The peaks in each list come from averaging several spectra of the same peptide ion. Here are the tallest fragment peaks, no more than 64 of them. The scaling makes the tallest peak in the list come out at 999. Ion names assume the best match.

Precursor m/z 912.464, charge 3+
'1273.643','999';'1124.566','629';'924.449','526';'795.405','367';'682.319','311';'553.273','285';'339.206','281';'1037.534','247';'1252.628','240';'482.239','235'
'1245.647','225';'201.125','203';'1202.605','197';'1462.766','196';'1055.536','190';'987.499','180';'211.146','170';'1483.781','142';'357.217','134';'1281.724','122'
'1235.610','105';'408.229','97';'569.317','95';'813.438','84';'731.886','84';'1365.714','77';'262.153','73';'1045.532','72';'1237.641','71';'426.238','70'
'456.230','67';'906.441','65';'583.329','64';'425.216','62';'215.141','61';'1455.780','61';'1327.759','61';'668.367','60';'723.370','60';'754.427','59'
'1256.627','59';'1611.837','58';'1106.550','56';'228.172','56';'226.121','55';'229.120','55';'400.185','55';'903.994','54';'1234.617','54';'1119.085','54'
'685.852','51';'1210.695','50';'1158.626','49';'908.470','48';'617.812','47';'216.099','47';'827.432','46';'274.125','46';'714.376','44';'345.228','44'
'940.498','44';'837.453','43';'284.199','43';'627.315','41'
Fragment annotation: 262.15 (y2 +SR), 425.22 (y3 +Y), 482.24 (y4 +G), 553.27 (y5 +A), 682.32 (y6 +E), 795.41 (y7 +L), 924.45 (y8 +E), 1037.53 (y9 +L), 1124.57 (y10 +S), 1252.63 (y11 +Q), 1365.71 (y12 +L), 1462.77 (y13 +P), 731.89 (y13(2+)), 1119.09 (y19(2+)), 229.12 (b2 +DI), 400.19 (b4 +NG), 754.43 (b7 +VVR), 940.50 (b8 +W), 1055.54 (b9 +D), 1202.61 (b10 +F), 1273.64 (b11 +A), 685.85 (b12(2+) +P), 1483.78 (b13 +L), 1611.84 (b14 +Q), 1237.64 (b22(2+)), 1106.55 (y10-H2O), 1234.62 (y11-H2O), 1235.61 (y11-NH3), 617.81 (y11-H2O(2+)), 723.37 (y13-NH3(2+)), 201.13 (a2), 1245.65 (a11), 1455.78 (a13), 211.15 (internal PL), 216.10 (internal QS), 339.21 (internal PLQ), 426.24 (internal PLQS), 668.37 (internal PLQSLE)
Call: DINGVVRWDFAPLQSLELEAGYSR
Probability correct: 0.99
PTMs: none | Share of listed intensity explained: 79% | Source protein: Ferrienterobactin receptor (fepA, P05825) | Location: 254-277 | Organism: Escherichia coli

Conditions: The sample was sourced from Escherichia coli. Precursor fragmentation: HCD.